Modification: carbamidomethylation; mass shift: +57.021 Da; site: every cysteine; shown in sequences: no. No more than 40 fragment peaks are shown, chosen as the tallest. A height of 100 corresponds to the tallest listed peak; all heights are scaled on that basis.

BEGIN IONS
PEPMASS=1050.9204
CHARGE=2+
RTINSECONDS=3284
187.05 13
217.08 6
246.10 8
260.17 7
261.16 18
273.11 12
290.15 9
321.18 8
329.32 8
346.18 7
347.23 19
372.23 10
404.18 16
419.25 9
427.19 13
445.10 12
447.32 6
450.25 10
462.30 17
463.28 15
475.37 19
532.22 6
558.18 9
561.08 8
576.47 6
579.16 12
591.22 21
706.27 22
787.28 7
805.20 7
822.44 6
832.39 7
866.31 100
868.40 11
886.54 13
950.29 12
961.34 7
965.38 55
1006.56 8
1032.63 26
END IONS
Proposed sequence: VSGQCCEEWVCDEDSIK (99%)
Molecular formula: C84H129N23O34S3 | Theoretical neutral mass: 2099.8234 Da | Error: +1.3 ppm | Matched intensity: 52% | Cleavages seen: 11 of 16 | Protein: CCN family member 1 (Ccn1, P18406) | Protein positions: 153-169 | Taxon: Mus musculus | Measured neutral mass: 2099.826 Da | Order taken from the database: V1-S2, G3-Q4, C6-E8, I16-K17
Matched peaks:
| m/z | ion |
|---|---|
| 187.05 | b2 |
| 260.17 | y2 |
| 347.23 | y3 |
| 372.23 | b4 |
| 445.10 | y4-NH3 |
| 462.30 | y4 |
| 532.22 | b5 |
| 576.47 | y9++ |
| 591.22 | y5 |
| 706.27 | y6 |
| 866.31 | y7 |
| 950.29 | b8 |
| 965.38 | y8 |

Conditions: Material from Mus musculus was analysed. The sample: material: oncogene-expressing (E1A, HRas G12V) mouse embryonic fibroblasts; genotype: control shRNA (Renilla); medium: DMEM with 10% FBS. The peptides come from proteins digested with trypsin. Recorded with HCD fragmentation (instrument: Orbitrap Eclipse). Low-resolution MS/MS; allow 0.5 m/z on fragment masses.